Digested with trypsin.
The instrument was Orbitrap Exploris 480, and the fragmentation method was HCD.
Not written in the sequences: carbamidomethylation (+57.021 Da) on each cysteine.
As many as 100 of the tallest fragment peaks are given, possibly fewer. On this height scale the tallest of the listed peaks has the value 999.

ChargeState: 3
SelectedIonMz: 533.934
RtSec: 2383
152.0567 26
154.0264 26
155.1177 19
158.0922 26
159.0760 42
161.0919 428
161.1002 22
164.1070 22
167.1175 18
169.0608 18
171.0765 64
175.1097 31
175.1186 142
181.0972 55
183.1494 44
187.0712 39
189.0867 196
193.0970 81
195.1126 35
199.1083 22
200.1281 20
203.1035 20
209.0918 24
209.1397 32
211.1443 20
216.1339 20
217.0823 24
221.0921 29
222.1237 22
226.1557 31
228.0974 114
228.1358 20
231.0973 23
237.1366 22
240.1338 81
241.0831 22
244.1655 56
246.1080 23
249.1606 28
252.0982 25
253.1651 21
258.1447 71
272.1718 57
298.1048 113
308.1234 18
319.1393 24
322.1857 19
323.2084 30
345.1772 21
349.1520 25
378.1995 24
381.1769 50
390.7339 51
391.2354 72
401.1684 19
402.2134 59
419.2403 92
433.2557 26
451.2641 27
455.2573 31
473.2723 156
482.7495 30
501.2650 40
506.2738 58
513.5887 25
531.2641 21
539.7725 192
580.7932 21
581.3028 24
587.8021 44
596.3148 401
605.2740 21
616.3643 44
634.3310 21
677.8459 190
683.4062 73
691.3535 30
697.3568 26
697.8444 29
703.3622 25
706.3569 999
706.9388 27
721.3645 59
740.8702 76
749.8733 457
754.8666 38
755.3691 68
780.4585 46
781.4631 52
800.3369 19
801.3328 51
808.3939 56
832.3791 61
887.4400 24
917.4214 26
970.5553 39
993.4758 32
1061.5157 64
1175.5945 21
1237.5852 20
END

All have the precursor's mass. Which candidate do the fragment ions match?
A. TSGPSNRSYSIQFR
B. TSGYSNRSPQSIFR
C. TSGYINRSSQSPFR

Candidate C, TSGYINRSSQSPFR. Ion types: b and y; matched: 7 for A, 8 for B and 15 for C.

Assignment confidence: almost certain
Fragment matches: y(1)+ (175.1186), y(2)+ (322.1857), y(3)+ (419.2403), y(4)+ (506.2738), y(5)+ (634.3310), y(6)+ (721.3645), y(7)+ (808.3939), y(8)++ (482.7495), y(9)++ (539.7725), y(10)++ (596.3148), y(11)++ (677.8459), y(12)++ (706.3569), y(13)++ (749.8733), b(2)+ (189.0867), b(3)+ (246.1080), y(1)-NH3+ (158.0922), y(3)-NH3+ (402.2134), y(9)-NH3+ (1061.5157), y(9)-NH3++ (531.2641), y(10)-NH3++ (587.8021), y(12)-H2O++ (697.3568), y(12)-NH3++ (697.8444), y(13)-H2O++ (740.8702), b(2)-H2O+ (171.0765), b(3)-H2O+ (228.0974), a(2)+ (161.0919), internal GY-CO (193.0970), internal GY (221.0921), internal IN (228.1358), internal SGY (308.1234)